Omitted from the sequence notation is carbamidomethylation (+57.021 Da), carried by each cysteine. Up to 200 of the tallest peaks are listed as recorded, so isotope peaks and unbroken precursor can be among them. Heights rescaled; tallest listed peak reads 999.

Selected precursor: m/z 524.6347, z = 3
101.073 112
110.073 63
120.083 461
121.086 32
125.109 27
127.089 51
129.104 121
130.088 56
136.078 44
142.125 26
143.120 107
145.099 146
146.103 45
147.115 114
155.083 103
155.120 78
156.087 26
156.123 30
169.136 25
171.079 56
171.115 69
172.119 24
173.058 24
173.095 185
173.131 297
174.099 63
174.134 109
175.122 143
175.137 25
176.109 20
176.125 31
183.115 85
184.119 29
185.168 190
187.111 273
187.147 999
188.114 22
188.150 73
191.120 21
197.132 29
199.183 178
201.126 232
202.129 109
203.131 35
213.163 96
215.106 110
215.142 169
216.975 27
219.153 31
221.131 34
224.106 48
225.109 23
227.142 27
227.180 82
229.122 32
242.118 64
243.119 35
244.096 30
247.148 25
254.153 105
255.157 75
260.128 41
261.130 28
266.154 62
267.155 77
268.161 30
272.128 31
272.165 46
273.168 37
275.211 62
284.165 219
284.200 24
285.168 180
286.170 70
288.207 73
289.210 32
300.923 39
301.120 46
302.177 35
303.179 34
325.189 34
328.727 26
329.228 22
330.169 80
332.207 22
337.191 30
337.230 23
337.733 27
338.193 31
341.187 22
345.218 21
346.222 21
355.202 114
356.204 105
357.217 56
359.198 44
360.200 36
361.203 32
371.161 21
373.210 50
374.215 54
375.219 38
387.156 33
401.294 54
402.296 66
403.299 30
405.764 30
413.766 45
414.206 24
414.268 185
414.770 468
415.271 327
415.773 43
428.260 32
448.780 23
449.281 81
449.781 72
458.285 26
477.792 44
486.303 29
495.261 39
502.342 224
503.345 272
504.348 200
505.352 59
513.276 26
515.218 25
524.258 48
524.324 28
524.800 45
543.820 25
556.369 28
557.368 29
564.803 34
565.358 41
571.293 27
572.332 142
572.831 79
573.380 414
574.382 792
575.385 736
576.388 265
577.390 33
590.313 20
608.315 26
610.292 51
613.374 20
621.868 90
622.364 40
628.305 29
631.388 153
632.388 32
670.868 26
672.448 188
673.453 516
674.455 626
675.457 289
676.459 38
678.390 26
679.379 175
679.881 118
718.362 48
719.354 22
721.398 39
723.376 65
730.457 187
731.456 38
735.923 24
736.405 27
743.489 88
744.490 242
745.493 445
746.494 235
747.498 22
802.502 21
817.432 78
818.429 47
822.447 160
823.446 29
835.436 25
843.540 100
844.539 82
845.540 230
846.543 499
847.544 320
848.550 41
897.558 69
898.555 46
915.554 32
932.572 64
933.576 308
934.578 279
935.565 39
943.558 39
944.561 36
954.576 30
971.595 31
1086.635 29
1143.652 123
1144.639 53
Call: TLDVGDQLVENLKK
ID confidence: 99%
Modified residues: none
Molecular formula: C68H118N18O24
Monoisotopic mass: 1570.8566 Da
Matched intensity: 20%
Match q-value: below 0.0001
Stretches of unproven order: N11-L12
Annotation: 147.115 (y1); 275.211 (y2); 502.342 (y4); 631.388 (y5); 730.457 (y6); 843.540 (y7); 971.595 (y8); 486.303 (y8²⁺); 1086.635 (y9); 543.820 (y9²⁺); 1143.652 (y10); 572.332 (y10²⁺); 621.868 (y11²⁺); 679.379 (y12²⁺); 735.923 (y13²⁺); 215.142 (b2); 330.169 (b3); 129.104 (y1-H2O); 130.088 (y1-NH3); 613.374 (y5-H2O); 357.217 (y6-NH3²⁺); 413.766 (y7-NH3²⁺); 954.576 (y8-NH3); 477.792 (y8-NH3²⁺); 670.868 (y12-NH3²⁺); 197.132 (b2-H2O); 187.147 (a2); 302.177 (a3); 272.128 (int. DVG); 301.120 (int. GDQ); 387.156 (int. DVGD); 414.206 (int. GDQL); 101.073 (imm(Q)); 188.150 (a2 isotope); 572.831 (y10²⁺ isotope); 622.364 (y11²⁺ isotope); 632.388 (y5 isotope); 679.881 (y12²⁺ isotope); 731.456 (y6 isotope); 844.539 (y7 isotope)

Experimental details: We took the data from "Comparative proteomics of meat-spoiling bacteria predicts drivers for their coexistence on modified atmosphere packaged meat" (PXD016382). Recorded for this sample: material: bacterial cells; medium: meat simulation medium; time: exponential growth phase. The proteins had been digested by trypsin. The mass spectrometer used was Q Exactive HF-X, with HCD as the fragmentation method.